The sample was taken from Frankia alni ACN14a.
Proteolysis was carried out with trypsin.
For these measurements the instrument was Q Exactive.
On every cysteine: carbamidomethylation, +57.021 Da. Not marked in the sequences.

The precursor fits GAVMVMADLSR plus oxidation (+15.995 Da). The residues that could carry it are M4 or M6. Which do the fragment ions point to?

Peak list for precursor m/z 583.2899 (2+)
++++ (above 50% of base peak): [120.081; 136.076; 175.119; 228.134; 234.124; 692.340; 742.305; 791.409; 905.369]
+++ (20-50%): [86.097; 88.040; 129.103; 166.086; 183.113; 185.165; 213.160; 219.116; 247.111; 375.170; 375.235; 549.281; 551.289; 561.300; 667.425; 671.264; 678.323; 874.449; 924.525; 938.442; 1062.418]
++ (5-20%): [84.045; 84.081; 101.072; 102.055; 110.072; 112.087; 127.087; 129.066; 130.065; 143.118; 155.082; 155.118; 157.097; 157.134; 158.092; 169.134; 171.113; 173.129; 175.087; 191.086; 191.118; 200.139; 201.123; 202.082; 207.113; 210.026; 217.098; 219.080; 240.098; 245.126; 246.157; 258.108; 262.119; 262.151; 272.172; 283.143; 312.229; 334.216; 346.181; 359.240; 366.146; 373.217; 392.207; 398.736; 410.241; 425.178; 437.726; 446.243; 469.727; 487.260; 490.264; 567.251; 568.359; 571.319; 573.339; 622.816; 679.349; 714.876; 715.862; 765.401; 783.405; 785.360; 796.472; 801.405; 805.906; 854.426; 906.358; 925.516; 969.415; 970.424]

For b4 at 375.170, y6 at 692.340 and y7 at 791.409, M4 gives a match and placement on M6 gives none. The modification sits at M4, so the peptide is GAVM(+15.99)VMADLSR.

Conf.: 99%
Peak identities:
  86.097 imm L/I
  88.040 imm D
  101.072 a2
  112.087 imm R-NH3
  129.066 b2
  158.092 y1-NH3
  175.119 y1
  200.139 a3
  228.134 b3
  245.126 y2-NH3
  262.151 y2
  346.181 int. VM(+15.99)V
  375.170 b4
  375.235 y3
  410.241 b5-CH4SO
  437.726 y8-CH4SO²⁺
  469.727 y8²⁺
  490.264 y4
  551.289 parent-CH4SO²⁺
  561.300 y5
  692.340 y6
  791.409 y7
  874.449 y8-CH4SO
  938.442 y8